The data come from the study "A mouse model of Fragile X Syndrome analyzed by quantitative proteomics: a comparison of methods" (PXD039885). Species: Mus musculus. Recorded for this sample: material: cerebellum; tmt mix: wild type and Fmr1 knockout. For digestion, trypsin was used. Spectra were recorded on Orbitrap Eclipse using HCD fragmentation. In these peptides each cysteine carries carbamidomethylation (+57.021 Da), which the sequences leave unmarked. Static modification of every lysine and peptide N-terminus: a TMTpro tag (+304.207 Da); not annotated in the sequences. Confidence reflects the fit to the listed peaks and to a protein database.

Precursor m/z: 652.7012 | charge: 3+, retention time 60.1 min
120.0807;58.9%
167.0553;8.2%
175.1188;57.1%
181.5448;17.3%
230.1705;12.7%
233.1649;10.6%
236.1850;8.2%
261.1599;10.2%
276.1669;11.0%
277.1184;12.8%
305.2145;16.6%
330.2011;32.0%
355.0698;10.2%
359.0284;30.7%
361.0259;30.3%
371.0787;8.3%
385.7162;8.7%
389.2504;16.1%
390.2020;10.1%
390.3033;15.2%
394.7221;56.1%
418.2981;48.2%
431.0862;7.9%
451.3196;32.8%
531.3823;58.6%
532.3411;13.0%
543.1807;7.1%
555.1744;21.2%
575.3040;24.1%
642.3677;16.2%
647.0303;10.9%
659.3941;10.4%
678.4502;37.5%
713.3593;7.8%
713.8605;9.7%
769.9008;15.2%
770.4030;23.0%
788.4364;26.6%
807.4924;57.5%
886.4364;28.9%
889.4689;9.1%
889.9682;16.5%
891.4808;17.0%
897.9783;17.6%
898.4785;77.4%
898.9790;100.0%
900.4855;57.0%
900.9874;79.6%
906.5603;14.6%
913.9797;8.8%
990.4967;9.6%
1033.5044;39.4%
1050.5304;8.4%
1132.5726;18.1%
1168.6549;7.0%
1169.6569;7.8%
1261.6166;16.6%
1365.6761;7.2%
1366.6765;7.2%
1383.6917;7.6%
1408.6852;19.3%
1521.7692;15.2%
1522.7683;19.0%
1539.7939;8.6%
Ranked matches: {"LLFEVFDENRLTR": "probable, 85%", "ILFEVFDENRLTR": "unlikely, 10%"}
Mods: only the fixed ones | Molecular formula: C83[13C]7H143N21[15N]2O25 | Backbone bonds with an ion: 10 of 12 | Residues whose order the peaks leave open: F6-D7, N9-R10
Fragment annotation (first sequence):
- imm. F, 120.0807
- y1, 175.1188
- int(LF-CO), 233.1649
- int(LF), 261.1599
- y2, 276.1669
- int(FE), 277.1184
- whole tag, 305.2145
- y5++, 330.2011
- y6-H2O++, 385.7162
- y3, 389.2504
- int(LFE), 390.2020
- a1, 390.3033
- y6++, 394.7221
- b1, 418.2981
- b2, 531.3823
- y9++, 575.3040
- y5-NH3, 642.3677
- p-NH3+++, 647.0303
- y5, 659.3941
- b3, 678.4502
- y11++, 713.3593
- y11++ M+1, 713.8605
- y12++, 769.9008
- y12++ M+1, 770.4030
- y6, 788.4364
- b4, 807.4924
- y7-NH3, 886.4364
- b5, 906.5603
- y8-NH3, 1033.5044
- y8, 1050.5304
- y9-NH3, 1132.5726
- b7, 1168.6549
- b7 M+1, 1169.6569
- y10-NH3, 1261.6166
- y11-NH3, 1408.6852
- y12-NH3, 1521.7692
- y12-NH3 M+1, 1522.7683